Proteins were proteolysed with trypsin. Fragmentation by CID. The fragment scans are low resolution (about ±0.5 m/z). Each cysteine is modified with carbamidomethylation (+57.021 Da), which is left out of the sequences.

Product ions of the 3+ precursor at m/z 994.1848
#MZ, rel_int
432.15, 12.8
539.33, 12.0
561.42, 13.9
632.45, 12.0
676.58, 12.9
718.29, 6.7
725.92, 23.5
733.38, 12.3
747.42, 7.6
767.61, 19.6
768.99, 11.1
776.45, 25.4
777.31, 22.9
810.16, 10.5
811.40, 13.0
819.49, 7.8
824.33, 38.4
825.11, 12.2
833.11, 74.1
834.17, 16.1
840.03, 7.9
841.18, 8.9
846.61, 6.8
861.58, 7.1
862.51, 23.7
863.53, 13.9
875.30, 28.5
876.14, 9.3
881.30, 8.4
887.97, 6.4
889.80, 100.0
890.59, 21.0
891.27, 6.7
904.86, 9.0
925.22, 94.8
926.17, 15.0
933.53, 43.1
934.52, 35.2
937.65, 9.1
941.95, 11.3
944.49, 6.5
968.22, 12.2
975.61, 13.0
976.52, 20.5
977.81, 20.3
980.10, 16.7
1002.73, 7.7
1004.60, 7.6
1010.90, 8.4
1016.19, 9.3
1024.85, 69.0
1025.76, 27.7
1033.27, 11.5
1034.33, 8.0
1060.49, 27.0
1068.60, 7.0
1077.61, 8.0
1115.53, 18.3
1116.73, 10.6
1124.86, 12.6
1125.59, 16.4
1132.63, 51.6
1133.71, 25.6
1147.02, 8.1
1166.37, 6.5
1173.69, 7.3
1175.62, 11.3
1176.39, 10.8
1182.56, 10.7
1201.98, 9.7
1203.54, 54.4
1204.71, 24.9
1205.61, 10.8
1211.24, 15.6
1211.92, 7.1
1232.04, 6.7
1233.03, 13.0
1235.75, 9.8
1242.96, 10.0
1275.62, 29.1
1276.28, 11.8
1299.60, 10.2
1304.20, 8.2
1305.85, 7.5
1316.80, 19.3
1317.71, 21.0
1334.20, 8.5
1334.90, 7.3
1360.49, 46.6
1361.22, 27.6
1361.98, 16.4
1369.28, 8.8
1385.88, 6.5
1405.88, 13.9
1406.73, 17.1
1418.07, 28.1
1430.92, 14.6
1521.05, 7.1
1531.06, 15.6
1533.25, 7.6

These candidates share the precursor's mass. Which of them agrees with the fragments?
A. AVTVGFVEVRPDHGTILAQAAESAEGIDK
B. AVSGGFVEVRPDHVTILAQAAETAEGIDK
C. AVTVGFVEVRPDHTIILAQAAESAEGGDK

B, peptide AVSGGFVEVRPDHVTILAQAAETAEGIDK. The matched b and y ions number 11 for A, 31 for B and 10 for C.

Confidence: 0.99
Assignments: {"561.42": "y5", "632.45": "y6", "733.38": "y7", "862.51": "y8", "933.53": "y9", "1004.60": "y10", "1132.63": "y11", "1203.54": "y12", "1316.80": "y13", "1531.06": "y15", "1182.56": "y22++", "1232.04": "y23++", "1405.88": "y27++", "747.42": "b8", "846.61": "b9", "1002.73": "b10", "676.58": "b13++", "725.92": "b14++", "776.45": "b15++", "833.11": "b16++", "925.22": "b18++", "1024.85": "b20++", "1060.49": "b21++", "1124.86": "b22++", "1360.49": "b27++", "1418.07": "b28++", "1166.37": "b23-H2O++", "432.15": "y4 or y8++", "889.80": "b17++ or y25+++", "863.53": "y8 iso1", "1133.71": "y11 iso1", "1204.71": "y12 iso1"}